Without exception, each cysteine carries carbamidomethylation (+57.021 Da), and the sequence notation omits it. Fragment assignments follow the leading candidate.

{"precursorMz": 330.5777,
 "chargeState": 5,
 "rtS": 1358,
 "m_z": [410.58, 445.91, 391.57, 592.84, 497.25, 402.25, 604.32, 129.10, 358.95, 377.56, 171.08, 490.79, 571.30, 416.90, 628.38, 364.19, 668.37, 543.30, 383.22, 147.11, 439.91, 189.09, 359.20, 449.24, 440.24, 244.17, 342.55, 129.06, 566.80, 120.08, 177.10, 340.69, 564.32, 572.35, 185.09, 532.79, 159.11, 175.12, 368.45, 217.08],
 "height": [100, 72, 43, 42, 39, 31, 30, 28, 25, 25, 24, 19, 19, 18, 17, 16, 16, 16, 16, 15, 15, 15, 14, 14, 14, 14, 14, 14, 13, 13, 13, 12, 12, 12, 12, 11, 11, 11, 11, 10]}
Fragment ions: 147.11 [y1 +K], 244.17 [y2 +P], 628.38 [y5 +ERV], 383.22 [y6^2 +H], 416.90 [y10^3], 668.37 [y11^2 +S], 445.91 [y11^3], 217.08 [b2 +TD], 129.10 [y1-H2O], 566.80 [y9-NH3^2], 189.09 [a2]
Peptide matches:
- TDPSVRPMHERVPK, very strong, 99%
Mods: none; Share of listed intensity explained: 27%; Backbone bonds with an ion: 7 of 13; Source protein: OCIA domain-containing protein 1 (OCIAD1, Q9NX40); Residues: 218-231; Protein's organism: Homo sapiens

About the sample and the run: Biological source: Homo sapiens. Conditions of this sample: clinical group: histologically normal; time: fetal; material: liver; extract: basic reversed-phase peptide fractionation; method: basic reversed-phase fractionation, LTQ Orbitrap Elite; fraction: 15. Proteins were subjected to digestion with trypsin. Peptides were fragmented with HCD.